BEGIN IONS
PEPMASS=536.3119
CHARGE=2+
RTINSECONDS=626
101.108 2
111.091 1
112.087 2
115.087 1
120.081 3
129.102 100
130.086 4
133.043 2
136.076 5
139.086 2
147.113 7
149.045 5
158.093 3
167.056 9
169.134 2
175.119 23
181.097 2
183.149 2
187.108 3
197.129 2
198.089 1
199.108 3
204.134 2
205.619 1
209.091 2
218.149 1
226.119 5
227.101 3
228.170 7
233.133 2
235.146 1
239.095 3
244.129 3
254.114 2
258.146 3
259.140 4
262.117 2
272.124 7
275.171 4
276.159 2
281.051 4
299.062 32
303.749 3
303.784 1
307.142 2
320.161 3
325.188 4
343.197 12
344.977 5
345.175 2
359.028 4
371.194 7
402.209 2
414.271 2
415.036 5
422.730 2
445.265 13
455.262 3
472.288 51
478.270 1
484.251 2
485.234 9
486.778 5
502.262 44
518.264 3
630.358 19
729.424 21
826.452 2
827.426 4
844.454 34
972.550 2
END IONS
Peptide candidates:
  VKDVKPTER - firm, 99%
Modified residues: none
Chemical formula: C46H82N14O15
Mass error: +0.8 ppm
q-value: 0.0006
Precursor neutral mass: 1070.609 Da
Stretches of unproven order: P6-E8
Ion assignments: 175.119 (y1), 502.262 (y4), 630.358 (y5), 729.424 (y6), 844.454 (y7), 422.730 (y7++), 972.550 (y8), 486.778 (y8++), 228.170 (b2), 343.197 (b3), 158.093 (y1-NH3), 484.251 (y4-H2O), 485.234 (y4-NH3), 827.426 (y7-NH3), 478.270 (y8-NH3++), 325.188 (b3-H2O), 101.108 (K immonium), 112.087 (R-NH3 immonium)

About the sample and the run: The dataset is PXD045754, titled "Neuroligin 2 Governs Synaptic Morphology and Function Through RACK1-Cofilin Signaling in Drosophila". Taxonomy: Drosophila melanogaster. Experimental condition: extract: affinity pull-down. Proteins were proteolysed with trypsin. Instrument and fragmentation method: Q Exactive, HCD.